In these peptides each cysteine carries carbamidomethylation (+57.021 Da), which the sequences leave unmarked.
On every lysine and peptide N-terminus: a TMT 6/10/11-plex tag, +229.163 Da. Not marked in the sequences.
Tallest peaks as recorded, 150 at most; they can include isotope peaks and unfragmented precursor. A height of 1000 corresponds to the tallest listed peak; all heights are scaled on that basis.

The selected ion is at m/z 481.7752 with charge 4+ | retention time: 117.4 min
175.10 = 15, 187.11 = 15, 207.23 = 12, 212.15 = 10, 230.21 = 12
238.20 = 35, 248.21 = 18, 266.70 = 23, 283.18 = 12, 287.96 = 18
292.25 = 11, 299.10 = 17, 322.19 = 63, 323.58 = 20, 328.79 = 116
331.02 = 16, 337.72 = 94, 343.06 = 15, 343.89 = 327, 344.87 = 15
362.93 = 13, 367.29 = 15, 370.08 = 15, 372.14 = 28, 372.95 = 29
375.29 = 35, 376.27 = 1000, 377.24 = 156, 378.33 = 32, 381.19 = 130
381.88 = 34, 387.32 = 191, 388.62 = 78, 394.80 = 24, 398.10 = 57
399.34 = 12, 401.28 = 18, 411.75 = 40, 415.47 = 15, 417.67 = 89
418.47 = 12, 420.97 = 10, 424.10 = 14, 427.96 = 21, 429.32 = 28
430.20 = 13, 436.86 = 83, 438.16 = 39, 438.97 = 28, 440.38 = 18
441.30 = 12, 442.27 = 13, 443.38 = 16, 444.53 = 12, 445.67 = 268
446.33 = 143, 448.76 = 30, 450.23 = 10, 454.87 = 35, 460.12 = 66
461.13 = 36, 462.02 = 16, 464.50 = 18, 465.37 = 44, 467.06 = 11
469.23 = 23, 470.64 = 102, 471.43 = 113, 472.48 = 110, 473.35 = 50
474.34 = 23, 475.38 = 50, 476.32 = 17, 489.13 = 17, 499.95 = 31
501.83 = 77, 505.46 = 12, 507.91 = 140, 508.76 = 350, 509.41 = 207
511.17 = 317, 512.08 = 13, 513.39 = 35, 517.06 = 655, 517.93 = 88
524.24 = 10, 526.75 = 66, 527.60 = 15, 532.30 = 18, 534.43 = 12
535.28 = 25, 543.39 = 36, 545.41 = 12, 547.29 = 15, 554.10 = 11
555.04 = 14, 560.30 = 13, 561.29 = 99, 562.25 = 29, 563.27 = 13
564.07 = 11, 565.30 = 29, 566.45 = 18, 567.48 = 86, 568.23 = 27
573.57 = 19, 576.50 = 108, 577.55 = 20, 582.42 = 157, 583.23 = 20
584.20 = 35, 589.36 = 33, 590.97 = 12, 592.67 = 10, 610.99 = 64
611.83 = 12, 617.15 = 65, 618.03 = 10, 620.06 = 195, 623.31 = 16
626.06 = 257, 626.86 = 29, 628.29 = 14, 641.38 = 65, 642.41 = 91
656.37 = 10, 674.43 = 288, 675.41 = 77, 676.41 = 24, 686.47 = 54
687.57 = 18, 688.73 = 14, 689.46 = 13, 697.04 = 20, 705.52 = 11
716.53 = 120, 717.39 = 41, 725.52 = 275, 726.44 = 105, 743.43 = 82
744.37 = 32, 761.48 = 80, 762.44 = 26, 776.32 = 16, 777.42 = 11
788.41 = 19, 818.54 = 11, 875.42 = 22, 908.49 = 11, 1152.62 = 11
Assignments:
- 376.27: y1
- 475.38: y2
- 589.36: y4
- 686.47: y5
- 343.89: y5(2+)
- 387.32: y6(2+)
- 436.86: y7(2+)
- 508.76: y9(2+)
- 582.42: y10(2+)
- 626.06: y11(2+)
- 460.12: b2
- 561.29: b3
- 674.43: b4
- 337.72: b4(2+)
- 761.48: b5
- 381.19: b5(2+)
- 526.75: b8(2+)
- 576.50: b9(2+)
- 620.06: b10(2+)
- 697.04: b12(2+)
- 725.52: b13(2+)
- 471.43: y8-18(2+)
- 543.39: b3-18
- 743.43: b5-18
- 567.48: b9-18(2+)
- 716.53: b13-18(2+)
- 377.24: y1 M+1
- 476.32: y2 M+1
- 562.25: b3 M+1
- 675.41: b4 M+1
- 687.57: y5 M+1
- 744.37: b5-18 M+1
- 762.44: b5 M+1
Best candidate: TETISFGSVSPGGVK - secure, 99%
Elemental formula: C80[13C]8H144N18[15N]2O27
Theoretical neutral mass: 1923.0719 Da
Error: -0.1 ppm
Matched intensity: 50%
Cleavages seen: 12 of 14
Protein match: Band 4.1-like protein 3 (EPB41L3, Q9Y2J2)
Residues: 953-967
Taxon: Homo sapiens
Observed mass: 1923.072 Da
Stretches of unproven order: T1-E2, G7-S8

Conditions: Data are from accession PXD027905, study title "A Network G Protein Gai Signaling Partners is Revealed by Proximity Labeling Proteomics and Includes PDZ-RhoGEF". Organism(s): Homo sapiens. The peptides come from proteins digested with trypsin. The spectra come from Orbitrap Fusion, and fragmentation was by CID. Fragment m/z values are accurate only to about 0.5.